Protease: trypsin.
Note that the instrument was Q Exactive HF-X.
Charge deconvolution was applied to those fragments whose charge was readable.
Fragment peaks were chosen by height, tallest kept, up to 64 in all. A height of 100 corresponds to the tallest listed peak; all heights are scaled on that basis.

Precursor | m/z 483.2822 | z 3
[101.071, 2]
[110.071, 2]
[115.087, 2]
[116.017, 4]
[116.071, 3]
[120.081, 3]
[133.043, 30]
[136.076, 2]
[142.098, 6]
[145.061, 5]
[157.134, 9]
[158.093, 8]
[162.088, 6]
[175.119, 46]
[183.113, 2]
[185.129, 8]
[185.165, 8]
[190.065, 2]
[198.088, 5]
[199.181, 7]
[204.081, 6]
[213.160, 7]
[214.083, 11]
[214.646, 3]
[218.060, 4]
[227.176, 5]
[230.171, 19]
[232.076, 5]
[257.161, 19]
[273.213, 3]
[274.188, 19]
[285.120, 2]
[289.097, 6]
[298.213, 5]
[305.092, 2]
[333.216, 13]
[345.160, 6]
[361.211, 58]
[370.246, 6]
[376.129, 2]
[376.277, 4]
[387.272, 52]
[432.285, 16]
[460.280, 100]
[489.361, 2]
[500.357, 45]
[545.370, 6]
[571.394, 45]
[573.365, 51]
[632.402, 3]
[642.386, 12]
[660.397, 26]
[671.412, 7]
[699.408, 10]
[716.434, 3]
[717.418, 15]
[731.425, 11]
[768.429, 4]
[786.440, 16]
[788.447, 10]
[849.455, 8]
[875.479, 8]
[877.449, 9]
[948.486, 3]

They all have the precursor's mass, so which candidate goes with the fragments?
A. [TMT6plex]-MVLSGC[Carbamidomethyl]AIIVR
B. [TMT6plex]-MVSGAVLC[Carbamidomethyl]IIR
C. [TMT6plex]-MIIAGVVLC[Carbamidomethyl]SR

The peptide is [TMT6plex]-MVLSGC[Carbamidomethyl]AIIVR (A).

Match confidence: very high, 99%
Assigned peaks:
175.119 y1
274.188 y2
387.272 y3
500.357 y4
571.394 y5
731.425 y6
788.447 y7
875.479 y8
361.211 b1
460.280 b2
573.365 b3
660.397 b4
717.418 b5
877.449 b6
948.486 b7
158.093 y1-NH3
257.161 y2-NH3
370.246 y3-NH3
642.386 b4-H2O
699.408 b5-H2O
333.216 a1
432.285 a2
545.370 a3
632.402 a4
849.455 a6
145.061 internal SG
157.134 internal AI-CO
185.129 internal AI
185.165 internal VL-CO
190.065 internal GC[Carbamidomethyl]-CO
199.181 internal II-CO
204.081 internal C[Carbamidomethyl]A-CO
213.160 internal VL
218.060 internal GC[Carbamidomethyl]
227.176 internal II
232.076 internal C[Carbamidomethyl]A
289.097 internal GC[Carbamidomethyl]A
298.213 internal AII
305.092 internal SGC[Carbamidomethyl]
345.160 internal C[Carbamidomethyl]AI
376.129 internal SGC[Carbamidomethyl]A
133.043 C(cam) immonium
230.171 intact tag